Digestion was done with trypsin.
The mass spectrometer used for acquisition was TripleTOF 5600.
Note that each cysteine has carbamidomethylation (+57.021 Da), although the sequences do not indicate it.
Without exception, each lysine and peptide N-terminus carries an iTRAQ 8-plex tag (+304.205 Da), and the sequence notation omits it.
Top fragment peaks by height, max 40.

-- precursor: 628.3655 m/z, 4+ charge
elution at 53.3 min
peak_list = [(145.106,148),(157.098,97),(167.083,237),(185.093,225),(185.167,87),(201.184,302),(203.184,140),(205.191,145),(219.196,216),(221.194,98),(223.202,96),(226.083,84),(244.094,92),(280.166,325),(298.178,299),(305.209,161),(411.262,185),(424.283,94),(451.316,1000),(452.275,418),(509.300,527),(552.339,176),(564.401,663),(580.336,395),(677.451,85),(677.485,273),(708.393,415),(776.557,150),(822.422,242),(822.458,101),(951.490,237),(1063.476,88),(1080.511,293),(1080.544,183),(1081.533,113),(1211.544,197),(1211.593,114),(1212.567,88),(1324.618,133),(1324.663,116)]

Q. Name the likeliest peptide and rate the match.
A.
1. FGAQNEEMLPSILVLLK - high

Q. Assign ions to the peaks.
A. 451.316 is y1, 564.401 is y2, 509.300 is b2, 452.275 is b1, 708.393 is b4, 580.336 is b3, 280.166 is int. LPS-H2O, 298.178 is int. LPS, 1080.511 is b7, 677.485 is y3, 167.083 is int. PS-H2O, 951.490 is b6, 185.093 is int. PS, 1211.544 is b8, 411.262 is int. LPSI, 552.339 is a3, 305.209 is intact tag, 776.557 is y4, 1324.663 is b9, 822.458 is b5, 157.098 is int. PS-CO, 424.283 is a1, 244.094 is int. NE, 226.083 is int. NE-H2O

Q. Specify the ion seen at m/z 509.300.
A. The ion b2 accounts for m/z 509.300: the first 2 residues (FG), charge 1+.

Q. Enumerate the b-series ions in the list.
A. b1, b2, b3, b4, b5, b6, b7, b8 and b9.

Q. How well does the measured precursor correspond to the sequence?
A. The mass error is -4.4 ppm, as the calculated m/z is 628.3683.